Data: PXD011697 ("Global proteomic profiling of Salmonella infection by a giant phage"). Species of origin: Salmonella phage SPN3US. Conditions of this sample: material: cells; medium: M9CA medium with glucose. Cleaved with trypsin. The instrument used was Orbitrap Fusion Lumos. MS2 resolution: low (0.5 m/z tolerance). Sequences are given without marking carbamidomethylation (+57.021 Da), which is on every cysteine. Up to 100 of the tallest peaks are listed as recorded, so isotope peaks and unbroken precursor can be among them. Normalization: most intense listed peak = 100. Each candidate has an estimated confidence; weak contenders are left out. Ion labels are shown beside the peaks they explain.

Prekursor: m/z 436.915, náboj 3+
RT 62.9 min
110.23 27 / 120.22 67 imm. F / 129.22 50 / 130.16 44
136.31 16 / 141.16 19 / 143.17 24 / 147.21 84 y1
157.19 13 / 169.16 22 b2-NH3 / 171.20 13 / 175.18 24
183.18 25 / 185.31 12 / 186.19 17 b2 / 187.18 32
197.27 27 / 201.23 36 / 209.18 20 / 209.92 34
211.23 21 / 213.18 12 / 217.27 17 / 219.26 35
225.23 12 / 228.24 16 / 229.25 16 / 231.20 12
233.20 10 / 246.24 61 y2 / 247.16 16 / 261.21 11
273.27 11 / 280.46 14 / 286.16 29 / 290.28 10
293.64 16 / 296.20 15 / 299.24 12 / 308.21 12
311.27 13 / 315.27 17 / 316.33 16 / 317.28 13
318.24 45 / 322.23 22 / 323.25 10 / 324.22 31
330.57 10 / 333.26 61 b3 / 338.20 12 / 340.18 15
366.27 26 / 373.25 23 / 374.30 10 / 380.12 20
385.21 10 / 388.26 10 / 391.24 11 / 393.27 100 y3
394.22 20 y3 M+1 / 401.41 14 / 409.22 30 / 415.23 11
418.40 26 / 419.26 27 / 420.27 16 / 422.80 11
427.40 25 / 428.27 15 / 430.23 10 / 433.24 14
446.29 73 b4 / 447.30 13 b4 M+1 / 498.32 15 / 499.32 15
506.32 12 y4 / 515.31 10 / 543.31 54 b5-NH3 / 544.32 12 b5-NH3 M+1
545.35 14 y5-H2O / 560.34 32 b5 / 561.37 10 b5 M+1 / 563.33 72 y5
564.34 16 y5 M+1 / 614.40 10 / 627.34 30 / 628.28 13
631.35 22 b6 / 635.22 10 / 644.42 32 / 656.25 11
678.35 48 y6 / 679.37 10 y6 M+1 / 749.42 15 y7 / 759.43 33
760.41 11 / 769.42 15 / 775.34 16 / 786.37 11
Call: KGFLNADGIFVK [very strong, 99%]
Modifications: none; Formula: C62H97N15O16; Intensity explained: 36%; Bonds covered: 10 of 11; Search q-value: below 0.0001; Taxon: Salmonella phage; Observed mass: 1307.723 Da; Order not shown by the fragments: K1-G2